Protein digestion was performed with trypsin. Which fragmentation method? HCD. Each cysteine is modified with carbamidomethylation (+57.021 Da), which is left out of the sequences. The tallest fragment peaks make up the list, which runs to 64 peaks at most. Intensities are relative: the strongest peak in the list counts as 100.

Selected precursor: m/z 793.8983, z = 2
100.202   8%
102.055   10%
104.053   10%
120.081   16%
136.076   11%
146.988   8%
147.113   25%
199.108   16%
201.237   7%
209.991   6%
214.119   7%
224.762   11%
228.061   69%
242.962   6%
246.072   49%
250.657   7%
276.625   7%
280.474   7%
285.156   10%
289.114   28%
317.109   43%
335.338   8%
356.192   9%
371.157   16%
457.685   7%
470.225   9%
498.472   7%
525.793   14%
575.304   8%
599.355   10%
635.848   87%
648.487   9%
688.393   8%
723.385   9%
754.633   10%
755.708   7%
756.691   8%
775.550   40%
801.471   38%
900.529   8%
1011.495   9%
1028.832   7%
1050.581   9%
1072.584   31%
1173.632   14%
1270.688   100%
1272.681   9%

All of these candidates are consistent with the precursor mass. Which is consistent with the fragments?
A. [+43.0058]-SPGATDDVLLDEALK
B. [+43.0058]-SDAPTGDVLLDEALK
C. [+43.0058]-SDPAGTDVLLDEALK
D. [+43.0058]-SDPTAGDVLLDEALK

Option B.

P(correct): 99%
Peak labels: 102.055: Imm-E | 147.113: y1 | 199.108: internal PT | 228.061: b2-H2O | 246.072: b2 | 289.114: a3 | 317.109: b3 | 371.157: internal PTGD | 470.225: internal PTGDV | 575.304: y5 | 635.848: y12^2 | 688.393: y6 | 801.471: y7 | 1072.584: y10 | 1173.632: y11 | 1270.688: y12